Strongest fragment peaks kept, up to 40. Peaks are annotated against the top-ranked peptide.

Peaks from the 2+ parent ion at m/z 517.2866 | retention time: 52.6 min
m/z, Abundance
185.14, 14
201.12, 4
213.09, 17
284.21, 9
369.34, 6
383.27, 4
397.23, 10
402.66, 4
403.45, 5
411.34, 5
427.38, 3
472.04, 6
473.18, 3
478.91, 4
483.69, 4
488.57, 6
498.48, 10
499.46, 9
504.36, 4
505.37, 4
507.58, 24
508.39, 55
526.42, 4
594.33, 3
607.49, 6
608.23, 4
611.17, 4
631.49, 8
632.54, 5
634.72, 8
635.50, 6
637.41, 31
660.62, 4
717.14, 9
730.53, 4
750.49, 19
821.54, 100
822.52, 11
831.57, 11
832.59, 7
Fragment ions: 637.41 [y(5)], 750.49 [y(6) +L], 821.54 [y(7) +A], 411.34 [y(7)++], 213.09 [b(2) +LV], 284.21 [b(3) +A], 397.23 [b(4) +L], 526.42 [b(5) +E], 730.53 [b(7) +GF], 185.14 [a(2)], 369.34 [a(4)], 831.57 [a(8)], 822.52 [y(7) 13C]
Suggested sequence: LVALEGFER (99%)
Formula: C47H76N12O14 | Precursor error: -1.7 ppm | Share of listed intensity explained: 53% | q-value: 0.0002 | Protein's organism: Clostridioides difficile

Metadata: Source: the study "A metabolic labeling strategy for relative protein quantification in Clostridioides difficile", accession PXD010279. The sample was taken from Clostridioides difficile 630. The sample: strain: 630Δerm; material: cells; extract: cytosolic protein fraction; medium: brain heart infusion (BHI) complex medium; time: late exponential phase; internal standard: 15N-labelled cells grown on 15N-CDCM. The proteins had been digested by trypsin. Acquisition: CID on LTQ Orbitrap Velos. Fragment masses are of low resolution, good to about 0.5 m/z.